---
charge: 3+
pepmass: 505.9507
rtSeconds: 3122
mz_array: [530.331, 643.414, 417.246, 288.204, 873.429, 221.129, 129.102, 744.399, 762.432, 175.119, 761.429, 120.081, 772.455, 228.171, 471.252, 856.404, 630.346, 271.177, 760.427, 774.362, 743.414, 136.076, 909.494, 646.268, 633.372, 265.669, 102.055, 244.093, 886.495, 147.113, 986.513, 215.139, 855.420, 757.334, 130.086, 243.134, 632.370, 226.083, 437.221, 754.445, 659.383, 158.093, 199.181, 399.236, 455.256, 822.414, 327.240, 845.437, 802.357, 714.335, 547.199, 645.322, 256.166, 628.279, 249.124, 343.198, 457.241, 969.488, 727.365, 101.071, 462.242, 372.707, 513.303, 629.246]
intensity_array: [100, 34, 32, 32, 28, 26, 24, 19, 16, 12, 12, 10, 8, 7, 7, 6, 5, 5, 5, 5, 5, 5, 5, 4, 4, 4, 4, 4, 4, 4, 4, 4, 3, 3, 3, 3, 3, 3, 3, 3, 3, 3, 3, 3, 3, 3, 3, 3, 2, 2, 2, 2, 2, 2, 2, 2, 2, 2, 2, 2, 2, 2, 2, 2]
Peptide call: VKVSSENEIIELR
How sure: very likely, 90%
Other contenders: KVVSSENEIIELR (long shot, 10%)
Calculated monoisotopic mass: 1514.8304 Da
Error: -0.1 ppm
Share of listed intensity explained: 62%
Cleavages seen: 9 of 12
Organism: Pisum sativum
Neutral mass: 1514.830 Da
Residues whose order the peaks leave open: V1-K2, S4-E6
Fragment annotation (first sequence): y4 530.331, y5 643.414, y3 417.246, y2 288.204, b8 873.429, y1 175.119, y6 772.455, b2 228.171, b8-17 856.404, b6 630.346, y2-17 271.177, y4^2 265.669, immonium E 102.055, internal EN 244.093, y7 886.495, b9 986.513, internal EI-28 215.139, b8-18 855.420, internal EI 243.134, internal EN-18 226.083, b8^2 437.221, y6-18 754.445, y1-17 158.093, y3-18 399.236, b3 327.240, a8 845.437, b9-17 969.488, b7-17 727.365, y4-17 513.303

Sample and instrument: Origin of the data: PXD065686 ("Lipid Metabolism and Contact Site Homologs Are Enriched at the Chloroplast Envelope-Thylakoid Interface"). Sample source (organism): Lathyrus oleraceus. Sample details: material: chloroplast membrane fraction; extract: sucrose gradient membrane fraction, in-gel tryptic digest. Protein cleavage by trypsin. MS/MS acquired on Orbitrap Eclipse.